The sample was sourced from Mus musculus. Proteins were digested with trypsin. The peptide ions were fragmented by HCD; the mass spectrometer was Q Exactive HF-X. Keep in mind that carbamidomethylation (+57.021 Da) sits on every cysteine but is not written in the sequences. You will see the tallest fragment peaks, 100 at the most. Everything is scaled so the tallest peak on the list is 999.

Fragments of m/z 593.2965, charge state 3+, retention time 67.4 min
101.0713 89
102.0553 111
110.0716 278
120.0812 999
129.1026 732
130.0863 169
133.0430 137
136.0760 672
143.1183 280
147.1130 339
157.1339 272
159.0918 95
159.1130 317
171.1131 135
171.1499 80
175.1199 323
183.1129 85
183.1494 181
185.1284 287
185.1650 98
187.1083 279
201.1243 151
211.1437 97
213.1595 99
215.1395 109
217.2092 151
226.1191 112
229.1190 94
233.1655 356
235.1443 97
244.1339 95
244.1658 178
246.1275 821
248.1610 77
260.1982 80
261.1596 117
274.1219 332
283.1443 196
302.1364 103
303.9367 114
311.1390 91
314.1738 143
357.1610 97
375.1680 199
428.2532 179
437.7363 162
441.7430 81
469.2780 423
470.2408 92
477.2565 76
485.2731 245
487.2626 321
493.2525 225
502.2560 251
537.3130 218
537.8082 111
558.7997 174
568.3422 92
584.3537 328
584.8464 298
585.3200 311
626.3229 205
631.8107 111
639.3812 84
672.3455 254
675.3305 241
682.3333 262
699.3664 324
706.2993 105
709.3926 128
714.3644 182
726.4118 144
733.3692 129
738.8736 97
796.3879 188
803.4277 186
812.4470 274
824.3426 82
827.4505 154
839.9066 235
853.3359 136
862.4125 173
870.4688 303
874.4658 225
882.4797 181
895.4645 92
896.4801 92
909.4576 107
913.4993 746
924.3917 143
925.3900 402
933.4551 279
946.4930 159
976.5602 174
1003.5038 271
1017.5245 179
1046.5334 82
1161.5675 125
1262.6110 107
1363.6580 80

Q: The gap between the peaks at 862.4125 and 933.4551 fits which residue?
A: The gap amounts to 71.0426; the matching residue is alanine (A) at residue mass 71.0371.

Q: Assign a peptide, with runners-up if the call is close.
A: {"VSDLTTN[+0.9840]LAEEEEKAK": "99%"}

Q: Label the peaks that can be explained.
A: 147.1130: y1 | 733.3692: y6 | 862.4125: y7 | 933.4551: y8 | 1046.5334: y9 | 1161.5675: y10 | 1262.6110: y11 | 631.8107: y11^2 | 1363.6580: y12 | 682.3333: y12^2 | 738.8736: y13^2 | 796.3879: y14^2 | 839.9066: y15^2 | 187.1083: b2 | 302.1364: b3 | 129.1026: y1-18 | 130.0863: y1-17 | 201.1243: y2-17 | 159.1130: a2 | 102.0553: E immonium

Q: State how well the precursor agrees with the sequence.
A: With a calculated m/z of 593.2949, the error comes to +2.7 ppm.

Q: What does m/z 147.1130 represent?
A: The m/z 147.1130 peak is y1, meaning the last residue (K), charge 1+.

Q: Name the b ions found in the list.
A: b2 and b3.